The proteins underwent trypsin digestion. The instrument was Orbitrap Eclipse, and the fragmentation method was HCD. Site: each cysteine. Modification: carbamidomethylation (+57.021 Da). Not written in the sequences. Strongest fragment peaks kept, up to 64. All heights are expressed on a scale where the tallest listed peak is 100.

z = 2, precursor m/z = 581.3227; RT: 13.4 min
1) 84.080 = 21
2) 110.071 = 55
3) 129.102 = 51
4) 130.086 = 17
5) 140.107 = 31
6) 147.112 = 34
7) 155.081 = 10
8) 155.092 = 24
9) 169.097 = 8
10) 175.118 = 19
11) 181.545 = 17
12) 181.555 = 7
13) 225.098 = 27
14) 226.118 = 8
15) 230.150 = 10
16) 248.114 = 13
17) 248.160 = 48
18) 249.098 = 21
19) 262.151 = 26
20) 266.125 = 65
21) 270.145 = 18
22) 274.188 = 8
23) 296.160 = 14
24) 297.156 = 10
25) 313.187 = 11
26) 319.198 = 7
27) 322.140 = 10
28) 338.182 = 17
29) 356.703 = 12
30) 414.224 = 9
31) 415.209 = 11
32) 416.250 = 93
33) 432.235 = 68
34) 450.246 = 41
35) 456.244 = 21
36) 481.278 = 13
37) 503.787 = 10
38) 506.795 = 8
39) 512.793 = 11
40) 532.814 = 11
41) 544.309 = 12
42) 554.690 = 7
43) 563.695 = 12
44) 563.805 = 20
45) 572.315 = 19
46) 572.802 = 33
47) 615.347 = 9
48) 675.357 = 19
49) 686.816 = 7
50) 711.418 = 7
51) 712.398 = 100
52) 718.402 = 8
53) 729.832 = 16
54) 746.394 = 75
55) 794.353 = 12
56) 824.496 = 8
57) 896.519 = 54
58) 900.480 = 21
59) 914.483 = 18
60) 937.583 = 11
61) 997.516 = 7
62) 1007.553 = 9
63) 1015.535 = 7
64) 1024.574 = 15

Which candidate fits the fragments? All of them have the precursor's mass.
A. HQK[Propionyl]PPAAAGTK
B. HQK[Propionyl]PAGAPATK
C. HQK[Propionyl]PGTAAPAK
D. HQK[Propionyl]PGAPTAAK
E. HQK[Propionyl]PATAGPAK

The answer is B.

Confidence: 0.90
Assigned peaks:
- 84.08: Imm-K-NH3
- 110.07: Imm-H
- 129.10: y1-H2O
- 130.09: y1-NH3
- 147.11: y1
- 169.10: internal PA
- 226.12: internal PAG
- 230.15: y2-H2O
- 248.11: b2-H2O
- 248.16: y2
- 249.10: b2-NH3
- 266.13: b2
- 270.15: internal PAT
- 297.16: internal PAGA
- 313.19: internal QK[Propionyl]
- 319.20: y3
- 338.18: b6²⁺
- 356.70: y8²⁺
- 416.25: y4
- 432.24: b3-H2O
- 450.25: b3
- 481.28: internal QK[Propionyl]PA
- 503.79: y10-H2O²⁺
- 512.79: y10²⁺
- 544.31: y6
- 572.32: p-H2O²⁺
- 615.35: y7
- 675.36: b6
- 712.40: y8
- 718.40: a7
- 746.39: b7
- 896.52: y9
- 914.48: b9
- 997.52: b10-H2O
- 1007.55: y10-NH3
- 1015.54: b10
- 1024.57: y10